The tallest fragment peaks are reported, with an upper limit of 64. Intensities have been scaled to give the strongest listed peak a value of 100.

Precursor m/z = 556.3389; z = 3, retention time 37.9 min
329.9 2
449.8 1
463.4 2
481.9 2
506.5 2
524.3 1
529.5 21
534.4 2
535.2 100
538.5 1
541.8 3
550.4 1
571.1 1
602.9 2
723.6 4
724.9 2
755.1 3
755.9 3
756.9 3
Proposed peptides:
1. (+229.16)-K(+229.16)VM(+15.99)ELESK(+229.16)	fairly confident
Calculated mass: 1665.9944 Da
Precursor mass error: +0.3 ppm
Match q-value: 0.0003
Source protein: Platelet-activating factor acetylhydrolase IB subunit beta (PAFAH1B1, P43034)
Organism: Homo sapiens
Neutral mass: 1665.995 Da
Ion assignments: 529.5 b5-H2O++

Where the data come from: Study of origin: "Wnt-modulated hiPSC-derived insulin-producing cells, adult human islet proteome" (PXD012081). The biological source of the sample is Homo sapiens. Conditions of this sample: run type: fraction series; material: hiPSC-derived pancreatic endocrine cells and adult pancreatic islets (mixed in TMT pool); extract: basic pH reversed-phase peptide fraction. Proteins were cut into peptides with trypsin. Acquired on Orbitrap Fusion with CID. Fragments were measured at unit resolution, so match them within 0.5 m/z.